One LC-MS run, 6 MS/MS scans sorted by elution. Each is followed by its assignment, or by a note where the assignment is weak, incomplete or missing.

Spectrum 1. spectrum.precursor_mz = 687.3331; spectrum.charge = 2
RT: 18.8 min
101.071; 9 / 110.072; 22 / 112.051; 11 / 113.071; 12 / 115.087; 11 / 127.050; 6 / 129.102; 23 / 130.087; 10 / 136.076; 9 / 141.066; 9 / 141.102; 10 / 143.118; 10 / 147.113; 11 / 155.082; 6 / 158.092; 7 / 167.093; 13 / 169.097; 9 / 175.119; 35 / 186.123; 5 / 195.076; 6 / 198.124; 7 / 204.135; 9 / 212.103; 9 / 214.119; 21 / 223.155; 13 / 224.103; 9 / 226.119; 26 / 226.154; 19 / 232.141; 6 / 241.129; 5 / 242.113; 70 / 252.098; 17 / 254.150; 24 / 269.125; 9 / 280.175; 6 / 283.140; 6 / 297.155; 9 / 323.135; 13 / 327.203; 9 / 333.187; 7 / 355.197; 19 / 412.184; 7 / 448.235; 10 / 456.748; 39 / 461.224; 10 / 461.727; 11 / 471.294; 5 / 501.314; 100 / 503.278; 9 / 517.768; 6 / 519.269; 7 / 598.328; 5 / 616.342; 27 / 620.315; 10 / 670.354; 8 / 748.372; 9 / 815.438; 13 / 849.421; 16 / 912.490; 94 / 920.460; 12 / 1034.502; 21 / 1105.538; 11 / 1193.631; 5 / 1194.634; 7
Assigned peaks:
m/z 175.12: y1
m/z 232.14: y2
m/z 333.19: y3
m/z 519.27: y4
m/z 620.32: y5
m/z 748.37: y6
m/z 849.42: y7
m/z 920.46: y8
m/z 1034.50: y9
m/z 1105.54: y10
m/z 269.13: b2
m/z 158.09: y1-NH3
m/z 252.10: b2-NH3
m/z 323.14: b3-NH3
m/z 241.13: a2
m/z 101.07: immonium Q
Proposed peptide: (cam)-NPANATQTWTGR [60%]; something else [40%]

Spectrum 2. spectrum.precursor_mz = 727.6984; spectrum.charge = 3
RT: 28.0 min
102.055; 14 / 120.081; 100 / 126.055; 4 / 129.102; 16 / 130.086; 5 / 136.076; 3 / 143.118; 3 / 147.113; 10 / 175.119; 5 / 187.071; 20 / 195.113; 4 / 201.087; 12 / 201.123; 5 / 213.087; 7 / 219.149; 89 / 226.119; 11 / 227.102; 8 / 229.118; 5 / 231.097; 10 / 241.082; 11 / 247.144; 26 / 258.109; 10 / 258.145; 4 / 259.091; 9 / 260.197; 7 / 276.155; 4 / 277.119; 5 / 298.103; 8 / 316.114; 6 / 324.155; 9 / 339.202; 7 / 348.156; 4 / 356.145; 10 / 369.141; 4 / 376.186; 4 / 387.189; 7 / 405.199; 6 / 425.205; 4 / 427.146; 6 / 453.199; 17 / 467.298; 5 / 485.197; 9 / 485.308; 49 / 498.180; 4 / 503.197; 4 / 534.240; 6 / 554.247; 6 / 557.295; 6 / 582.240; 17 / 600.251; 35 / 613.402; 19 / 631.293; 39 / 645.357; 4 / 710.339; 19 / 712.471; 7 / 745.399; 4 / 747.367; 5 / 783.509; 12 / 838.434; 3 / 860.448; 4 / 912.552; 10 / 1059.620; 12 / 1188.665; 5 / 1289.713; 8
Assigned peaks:
m/z 147.11: y1
m/z 260.20: y2
m/z 485.31: y4
m/z 613.40: y5
m/z 712.47: y6
m/z 783.51: y7
m/z 912.55: y8
m/z 1059.62: y9
m/z 1188.67: y10
m/z 1289.71: y11
m/z 645.36: y11++
m/z 745.40: y13++
m/z 838.43: y15++
m/z 247.14: b2
m/z 376.19: b3
m/z 129.10: y1-H2O
m/z 130.09: y1-NH3
m/z 467.30: y4-H2O
m/z 219.15: a2
m/z 187.07: int(EG)
m/z 201.09: int(EA)
m/z 201.12: int(VE-CO)
m/z 213.09: int(ET-H2O)
m/z 226.12: int(PQ)
m/z 229.12: int(VE)
m/z 231.10: int(ET)
m/z 241.08: int(EE-H2O)
m/z 258.11: int(GEA)
m/z 259.09: int(EE)
m/z 277.12: int(EF)
m/z 298.10: int(EEG-H2O)
m/z 316.11: int(EEG)
m/z 339.20: int(PQI)
m/z 348.16: int(FEA)
m/z 102.06: immonium E
m/z 120.08: immonium F
Proposed peptide: FVEEGEAETEFEAVKPQIK with an M+1 precursor [99%]
Molecular formula: C98H150N22O34

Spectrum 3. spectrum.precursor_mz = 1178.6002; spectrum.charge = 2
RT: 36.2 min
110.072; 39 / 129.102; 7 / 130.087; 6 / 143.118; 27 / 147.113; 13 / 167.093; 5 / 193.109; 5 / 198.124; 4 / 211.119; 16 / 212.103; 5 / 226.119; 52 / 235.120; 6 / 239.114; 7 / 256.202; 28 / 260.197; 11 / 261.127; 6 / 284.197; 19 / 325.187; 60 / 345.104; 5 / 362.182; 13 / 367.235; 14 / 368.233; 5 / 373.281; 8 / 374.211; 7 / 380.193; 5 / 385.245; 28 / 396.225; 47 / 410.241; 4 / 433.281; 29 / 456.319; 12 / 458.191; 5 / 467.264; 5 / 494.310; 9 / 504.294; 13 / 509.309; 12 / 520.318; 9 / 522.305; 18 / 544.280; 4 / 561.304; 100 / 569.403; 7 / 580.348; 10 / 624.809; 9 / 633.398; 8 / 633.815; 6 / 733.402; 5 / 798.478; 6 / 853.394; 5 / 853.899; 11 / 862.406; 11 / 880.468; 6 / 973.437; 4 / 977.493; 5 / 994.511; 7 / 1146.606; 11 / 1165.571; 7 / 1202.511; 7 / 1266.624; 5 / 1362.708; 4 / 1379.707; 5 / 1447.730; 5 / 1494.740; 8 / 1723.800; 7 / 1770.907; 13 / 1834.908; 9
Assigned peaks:
m/z 147.11: y1
m/z 260.20: y2
m/z 373.28: y3
m/z 520.32: y4
m/z 633.40: y5
m/z 977.49: y8
m/z 1834.91: y16
m/z 284.20: b2
m/z 385.25: b3
m/z 522.31: b4
m/z 733.40: b6
m/z 880.47: b7
m/z 994.51: b8
m/z 1165.57: b10
m/z 1266.62: b11
m/z 633.82: b11++
m/z 1379.71: b12
m/z 1494.74: b13
m/z 1723.80: b15
m/z 862.41: b15++
m/z 129.10: y1-H2O
m/z 130.09: y1-NH3
m/z 456.32: y4-CH4SO
m/z 569.40: y5-CH4SO
m/z 798.48: y7-CH4SO
m/z 1770.91: y16-CH4SO
m/z 367.24: b3-H2O
m/z 504.29: b4-H2O
m/z 624.81: b11-H2O++
m/z 853.39: b15-H2O++
m/z 853.90: b15-NH3++
m/z 143.12: a1
m/z 256.20: a2
m/z 494.31: a4
m/z 1146.61: precursor-CH4SO++
m/z 211.12: int(TH-CO)
m/z 212.10: int(PN)
m/z 235.12: int(HP)
m/z 239.11: int(TH)
m/z 261.13: int(IM(ox))
m/z 345.10: int(DND)
m/z 374.21: int(IM(ox)L)
m/z 458.19: int(LDND)
m/z 110.07: immonium H
Proposed peptide: (cam)-IITHPNFNGNTLDNDIM(ox)LIK [45%]; something else [55%]

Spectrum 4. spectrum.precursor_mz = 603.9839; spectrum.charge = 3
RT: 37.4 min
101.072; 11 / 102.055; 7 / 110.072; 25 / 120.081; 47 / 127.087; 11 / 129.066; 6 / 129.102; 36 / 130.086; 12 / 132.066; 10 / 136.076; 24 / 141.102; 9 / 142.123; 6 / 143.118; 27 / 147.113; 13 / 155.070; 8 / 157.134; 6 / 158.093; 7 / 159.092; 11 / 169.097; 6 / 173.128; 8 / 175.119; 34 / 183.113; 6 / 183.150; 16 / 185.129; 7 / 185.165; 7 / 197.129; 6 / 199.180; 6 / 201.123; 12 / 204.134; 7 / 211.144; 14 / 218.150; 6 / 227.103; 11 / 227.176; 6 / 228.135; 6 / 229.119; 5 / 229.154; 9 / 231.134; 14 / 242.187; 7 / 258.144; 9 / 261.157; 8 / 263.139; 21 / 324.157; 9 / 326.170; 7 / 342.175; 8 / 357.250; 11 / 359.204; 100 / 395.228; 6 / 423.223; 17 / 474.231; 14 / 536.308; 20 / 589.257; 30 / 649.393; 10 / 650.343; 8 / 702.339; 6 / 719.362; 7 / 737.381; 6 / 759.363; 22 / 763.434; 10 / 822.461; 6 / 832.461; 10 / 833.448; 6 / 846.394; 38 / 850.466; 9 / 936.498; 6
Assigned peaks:
m/z 175.12: y1
m/z 359.20: y3
m/z 474.23: y4
m/z 589.26: y5
m/z 702.34: y6
m/z 759.36: y7
m/z 846.39: y8
m/z 211.14: b2
m/z 536.31: b5
m/z 649.39: b6
m/z 763.43: b7
m/z 850.47: b8
m/z 158.09: y1-NH3
m/z 342.18: y3-NH3
m/z 832.46: b8-H2O
m/z 833.45: b8-NH3
m/z 183.15: a2
m/z 173.13: int(SL-CO)
m/z 183.11: int(SL-H2O)
m/z 201.12: int(SL)
m/z 227.10: int(PE)
m/z 228.14: int(LN)
m/z 229.12: int(EV)
m/z 258.14: int(LSG)
m/z 324.16: int(PPE)
m/z 326.17: int(PEV)
m/z 423.22: int(PPEV)
m/z 102.06: immonium E
Proposed peptide: IPPEVLNSLSGIDDPSR with an M+1 precursor [99%]
Molecular formula: C78H129N21O28

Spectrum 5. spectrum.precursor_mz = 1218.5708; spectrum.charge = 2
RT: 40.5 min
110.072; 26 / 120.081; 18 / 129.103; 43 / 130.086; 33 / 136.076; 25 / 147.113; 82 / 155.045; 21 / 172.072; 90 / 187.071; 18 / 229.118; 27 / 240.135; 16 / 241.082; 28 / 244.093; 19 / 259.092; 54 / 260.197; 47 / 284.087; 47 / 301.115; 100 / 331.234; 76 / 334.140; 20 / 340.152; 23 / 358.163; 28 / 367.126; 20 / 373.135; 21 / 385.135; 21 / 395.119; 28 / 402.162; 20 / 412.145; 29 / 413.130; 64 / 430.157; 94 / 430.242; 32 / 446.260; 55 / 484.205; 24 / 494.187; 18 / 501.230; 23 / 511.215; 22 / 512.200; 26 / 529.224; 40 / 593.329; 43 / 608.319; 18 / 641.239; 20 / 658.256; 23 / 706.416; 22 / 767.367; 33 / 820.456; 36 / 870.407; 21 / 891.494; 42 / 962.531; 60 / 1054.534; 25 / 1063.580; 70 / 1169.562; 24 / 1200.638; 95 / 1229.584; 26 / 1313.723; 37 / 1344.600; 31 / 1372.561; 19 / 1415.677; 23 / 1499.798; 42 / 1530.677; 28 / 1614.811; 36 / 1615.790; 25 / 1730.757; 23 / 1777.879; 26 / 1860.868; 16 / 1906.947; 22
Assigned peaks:
m/z 147.11: y1
m/z 260.20: y2
m/z 331.23: y3
m/z 446.26: y4
m/z 593.33: y5
m/z 706.42: y6
m/z 820.46: y7
m/z 891.49: y8
m/z 962.53: y9
m/z 1063.58: y10
m/z 1200.64: y11
m/z 1313.72: y12
m/z 1499.80: y14
m/z 1614.81: y15
m/z 1777.88: y16
m/z 172.07: b2
m/z 301.12: b3
m/z 430.16: b4
m/z 529.22: b5
m/z 1372.56: b12
m/z 129.10: y1-H2O
m/z 130.09: y1-NH3
m/z 155.05: b2-NH3
m/z 284.09: b3-NH3
m/z 412.15: b4-H2O
m/z 413.13: b4-NH3
m/z 511.22: b5-H2O
m/z 512.20: b5-NH3
m/z 641.24: b6-NH3
m/z 402.16: a4
m/z 501.23: a5
m/z 187.07: int(GE)
m/z 229.12: int(EV)
m/z 241.08: int(EE-H2O)
m/z 244.09: int(NE)
m/z 259.09: int(EE)
m/z 334.14: int(FDA)
m/z 340.15: int(EEV-H2O)
m/z 358.16: int(EEV)
m/z 373.14: int(NEE)
m/z 110.07: immonium H
m/z 120.08: immonium F
m/z 136.08: immonium Y
Proposed peptide: GNEEVEYDGEIHTAANLFDALK with an M+1 precursor [99%]
Molecular formula: C106H159N27O39

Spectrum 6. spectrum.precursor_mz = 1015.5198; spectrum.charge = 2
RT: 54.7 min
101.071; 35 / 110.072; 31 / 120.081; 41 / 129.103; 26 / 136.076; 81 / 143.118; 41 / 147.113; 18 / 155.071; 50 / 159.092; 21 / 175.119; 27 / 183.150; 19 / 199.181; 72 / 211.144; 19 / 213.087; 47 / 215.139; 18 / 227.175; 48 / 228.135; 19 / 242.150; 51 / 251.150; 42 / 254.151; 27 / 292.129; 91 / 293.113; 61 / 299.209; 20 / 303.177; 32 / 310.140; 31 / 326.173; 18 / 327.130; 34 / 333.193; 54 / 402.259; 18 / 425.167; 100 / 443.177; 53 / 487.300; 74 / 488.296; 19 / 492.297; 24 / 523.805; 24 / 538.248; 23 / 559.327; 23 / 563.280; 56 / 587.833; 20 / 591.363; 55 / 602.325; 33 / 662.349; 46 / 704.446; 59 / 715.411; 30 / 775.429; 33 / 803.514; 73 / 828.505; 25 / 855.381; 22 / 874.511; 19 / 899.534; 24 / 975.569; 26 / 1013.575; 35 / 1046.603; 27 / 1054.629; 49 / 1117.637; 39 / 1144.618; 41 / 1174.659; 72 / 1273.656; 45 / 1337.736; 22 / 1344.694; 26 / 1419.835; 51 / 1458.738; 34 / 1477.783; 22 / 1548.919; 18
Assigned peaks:
m/z 175.12: y1
m/z 303.18: y3
m/z 487.30: y5
m/z 602.33: y6
m/z 715.41: y7
m/z 899.53: y9
m/z 1013.58: y10
m/z 1144.62: y11
m/z 1273.66: y12
m/z 1344.69: y13
m/z 1458.74: y14
m/z 227.18: b2
m/z 199.18: a2
m/z 242.15: int(LAG)
Proposed peptide: LLADSANAEMNALIDALAGR with an M+1 precursor [98%]
Molecular formula: C85H145N25O30S

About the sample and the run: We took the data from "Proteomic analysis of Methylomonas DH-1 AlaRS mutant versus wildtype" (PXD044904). The sample under study is from Methylomonas sp. Experimental condition: strain: DH-1; material: cells; medium: nitrate mineral salts medium with 20% methane. The proteins were cleaved with trypsin. The mass spectrometer used was Q Exactive Plus, with HCD as the fragmentation method.